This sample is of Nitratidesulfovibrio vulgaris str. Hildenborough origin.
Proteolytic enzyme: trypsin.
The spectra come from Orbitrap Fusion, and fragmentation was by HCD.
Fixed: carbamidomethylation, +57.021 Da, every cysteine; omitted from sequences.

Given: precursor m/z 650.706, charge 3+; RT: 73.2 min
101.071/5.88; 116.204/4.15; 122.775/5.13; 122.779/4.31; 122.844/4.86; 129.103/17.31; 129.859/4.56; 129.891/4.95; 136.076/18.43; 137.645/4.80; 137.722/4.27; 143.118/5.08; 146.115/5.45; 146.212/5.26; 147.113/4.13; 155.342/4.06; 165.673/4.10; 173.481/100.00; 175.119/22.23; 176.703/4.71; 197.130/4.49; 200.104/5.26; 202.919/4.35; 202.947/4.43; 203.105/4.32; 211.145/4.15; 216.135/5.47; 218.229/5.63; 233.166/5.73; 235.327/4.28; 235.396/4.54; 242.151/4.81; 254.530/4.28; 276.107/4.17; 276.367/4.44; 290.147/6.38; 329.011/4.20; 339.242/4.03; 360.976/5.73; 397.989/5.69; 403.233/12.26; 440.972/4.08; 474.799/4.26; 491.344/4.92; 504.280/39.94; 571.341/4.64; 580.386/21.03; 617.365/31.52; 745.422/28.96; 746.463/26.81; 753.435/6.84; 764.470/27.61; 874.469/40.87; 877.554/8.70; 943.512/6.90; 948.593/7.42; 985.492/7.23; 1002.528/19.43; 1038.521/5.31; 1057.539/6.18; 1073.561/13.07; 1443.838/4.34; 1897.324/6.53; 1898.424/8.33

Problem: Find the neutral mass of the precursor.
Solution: 1949.096 Da, i.e. (m/z − 1.00728) × 3.

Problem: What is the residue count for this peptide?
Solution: 18 residues.

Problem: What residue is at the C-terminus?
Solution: R (arginine).

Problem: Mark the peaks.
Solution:
immonium Q: 101.071
y1+: 175.119
internal AQ: 200.104
internal PI: 211.145
b3+: 242.151
y2+: 290.147
internal KPI: 339.242
y3+: 403.233
b10++: 474.799
y4+: 504.280
b6+: 580.386
y5+: 617.365
y6+: 745.422
b8-H2O+: 746.463
b8+: 764.470
y7+: 874.469
b9+: 877.554
b10+: 948.593
y8-NH3+: 985.492
y8+: 1002.528
y9+: 1073.561

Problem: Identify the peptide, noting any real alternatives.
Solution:
  AAVKPIPSIAQEQITIDR (confidence 99%)

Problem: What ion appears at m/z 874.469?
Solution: For m/z 874.469, the assignment is y7+: the last 7 residues (EQITIDR), charge 1+.

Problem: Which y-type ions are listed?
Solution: y1, y2, y3, y4, y5, y6, y7, y8 and y9.

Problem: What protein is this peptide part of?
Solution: Chorismate synthase (aroC, Q72DN5), residues 289 to 306.

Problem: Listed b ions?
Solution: b3, b6, b8, b9 and b10.